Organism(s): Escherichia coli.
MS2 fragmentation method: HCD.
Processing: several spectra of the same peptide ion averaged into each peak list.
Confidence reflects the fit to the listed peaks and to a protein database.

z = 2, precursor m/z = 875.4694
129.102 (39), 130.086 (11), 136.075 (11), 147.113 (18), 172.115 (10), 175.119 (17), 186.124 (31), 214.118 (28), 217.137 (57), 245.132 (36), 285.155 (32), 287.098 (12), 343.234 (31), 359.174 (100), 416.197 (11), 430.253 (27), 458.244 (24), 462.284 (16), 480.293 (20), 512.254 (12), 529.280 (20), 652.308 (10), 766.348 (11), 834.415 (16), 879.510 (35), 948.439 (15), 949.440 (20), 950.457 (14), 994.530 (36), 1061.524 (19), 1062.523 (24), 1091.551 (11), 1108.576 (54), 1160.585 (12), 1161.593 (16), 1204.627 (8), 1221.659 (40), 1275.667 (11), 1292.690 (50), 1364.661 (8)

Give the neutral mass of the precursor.
By the relation M = (m/z − 1.00728) × 2, M is 1748.924 Da.

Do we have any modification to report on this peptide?
Modified: yes (deamidation on N8).

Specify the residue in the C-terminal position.
K (lysine).

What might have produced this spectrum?
MINVALNN(+0.98)GTLQHPVK
Est. probability: 99%
Alternative assignments: none close

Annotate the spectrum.
y1-18 (129.102) | y1-17 (130.086) | y1 (147.113) | int(NV-28) (186.124) | int(NV) (214.118) | a2 (217.137) | b2 (245.132) | int(NVA) (285.155) | int(NN(+0.98)G) (287.098) | y3 (343.234) | b3 (359.174) | a4 (430.253) | b4 (458.244) | y4-18 (462.284) | y4 (480.293) | b5-17 (512.254) | b5 (529.280) | y8 (879.510) | y9 (994.530) | y10-17 (1091.551) | y10 (1108.576) | y11-17 (1204.627) | y11 (1221.659) | y12-17 (1275.667) | y12 (1292.690)

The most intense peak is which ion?
The peak at m/z 359.174 is b3: the first 3 residues (MIN), charge 1+.

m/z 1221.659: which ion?
That's y11 at m/z 1221.659, in other words the last 11 residues (LNNGTLQHPVK), charge 1+.

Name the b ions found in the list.
b2, b3, b4 and b5.